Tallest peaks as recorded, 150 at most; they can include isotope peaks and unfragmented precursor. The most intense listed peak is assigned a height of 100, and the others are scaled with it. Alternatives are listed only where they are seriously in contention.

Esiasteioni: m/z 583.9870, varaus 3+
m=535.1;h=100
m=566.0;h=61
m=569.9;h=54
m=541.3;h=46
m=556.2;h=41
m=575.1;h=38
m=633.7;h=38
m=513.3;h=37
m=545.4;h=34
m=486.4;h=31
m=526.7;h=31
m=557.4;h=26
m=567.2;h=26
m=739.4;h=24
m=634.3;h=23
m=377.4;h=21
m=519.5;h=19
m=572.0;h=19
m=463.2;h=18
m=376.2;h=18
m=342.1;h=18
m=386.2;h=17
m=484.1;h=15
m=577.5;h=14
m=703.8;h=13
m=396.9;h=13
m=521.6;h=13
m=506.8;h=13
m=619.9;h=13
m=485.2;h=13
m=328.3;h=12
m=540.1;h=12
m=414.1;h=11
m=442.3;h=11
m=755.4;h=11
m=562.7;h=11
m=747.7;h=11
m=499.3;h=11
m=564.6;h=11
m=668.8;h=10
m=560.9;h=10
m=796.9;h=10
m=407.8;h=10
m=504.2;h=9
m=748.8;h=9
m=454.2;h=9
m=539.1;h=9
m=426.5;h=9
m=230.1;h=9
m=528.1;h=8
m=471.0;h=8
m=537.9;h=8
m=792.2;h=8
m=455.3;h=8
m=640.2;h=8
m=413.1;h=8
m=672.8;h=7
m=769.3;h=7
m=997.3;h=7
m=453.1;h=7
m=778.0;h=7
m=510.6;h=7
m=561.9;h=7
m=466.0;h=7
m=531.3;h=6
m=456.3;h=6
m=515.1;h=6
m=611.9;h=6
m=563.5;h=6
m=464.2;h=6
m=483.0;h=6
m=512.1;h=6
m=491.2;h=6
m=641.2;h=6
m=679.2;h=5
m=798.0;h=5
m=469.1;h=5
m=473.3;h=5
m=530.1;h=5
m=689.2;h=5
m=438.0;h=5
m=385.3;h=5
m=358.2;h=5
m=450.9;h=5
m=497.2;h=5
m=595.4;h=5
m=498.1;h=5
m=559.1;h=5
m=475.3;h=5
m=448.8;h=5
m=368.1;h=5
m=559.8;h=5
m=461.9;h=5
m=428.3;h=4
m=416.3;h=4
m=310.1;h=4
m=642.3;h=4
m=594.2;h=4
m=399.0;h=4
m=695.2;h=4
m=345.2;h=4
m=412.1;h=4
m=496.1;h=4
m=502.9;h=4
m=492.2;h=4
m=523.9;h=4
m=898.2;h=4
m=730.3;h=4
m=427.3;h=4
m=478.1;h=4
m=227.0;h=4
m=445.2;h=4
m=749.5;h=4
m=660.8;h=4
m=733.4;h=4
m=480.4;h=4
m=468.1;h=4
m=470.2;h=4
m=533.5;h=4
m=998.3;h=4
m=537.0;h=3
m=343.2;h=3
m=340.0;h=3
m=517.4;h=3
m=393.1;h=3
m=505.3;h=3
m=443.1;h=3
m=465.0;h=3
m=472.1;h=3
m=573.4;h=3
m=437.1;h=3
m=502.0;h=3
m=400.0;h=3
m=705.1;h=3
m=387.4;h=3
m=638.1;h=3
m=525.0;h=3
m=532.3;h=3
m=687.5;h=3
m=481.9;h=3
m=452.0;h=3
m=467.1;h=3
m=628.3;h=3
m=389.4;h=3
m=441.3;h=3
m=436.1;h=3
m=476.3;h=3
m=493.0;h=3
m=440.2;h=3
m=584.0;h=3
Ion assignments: 328.3 b4-H3PO4(2+), 377.4 b4(2+), 386.2 b2-H3PO4, 387.4 b2-H3PO4 M+1, 414.1 y4, 442.3 b6-H3PO4(2+), 484.1 b2, 499.3 b3-H3PO4 or y9(2+), 506.8 b7-H3PO4(2+), 556.2 b7(2+), 577.5 y10(2+), 619.9 b9-H3PO4(2+), 633.7 y11(2+), 739.4 b12-H3PO4(2+)
Candidates:
1. [TMT6plex]-SS[Phospho]IRVEEIIPAAR (confidence 95%)
2. [TMT6plex]-S[Phospho]SIRVEEIIPAAR (confidence 5%)
Positional isomers that this scan does not fully resolve.
Mods: a TMT 6/10/11-plex tag on the N-terminus and phosphorylation on S2
Elemental formula: C70[13C]4H130N20[15N]O25P
Theoretical neutral mass: 1748.9389 Da
Matched intensity: 16%
Bond coverage: 5 of 12
Protein match: Ubiquitin carboxyl-terminal hydrolase 24 (Usp24, B1AY13)
Residues: 1301-1313
Order not shown by the fragments: S1-S2, V5-E7, P10-R13

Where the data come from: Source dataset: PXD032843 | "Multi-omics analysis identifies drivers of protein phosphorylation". Sample origin: Mus musculus. Sample conditions: strain: Collaborative Cross strains (mixed in multiplex); material: liver; treatment: fasted 6 hours; extract: Fe-NTA phosphopeptide enrichment; multiplexed samples: male and female mice of 58 Collaborative Cross strains plus pooled reference. The digesting enzyme was trypsin. The experiment used CID for fragmentation. The fragment scans are low resolution (about ±0.5 m/z).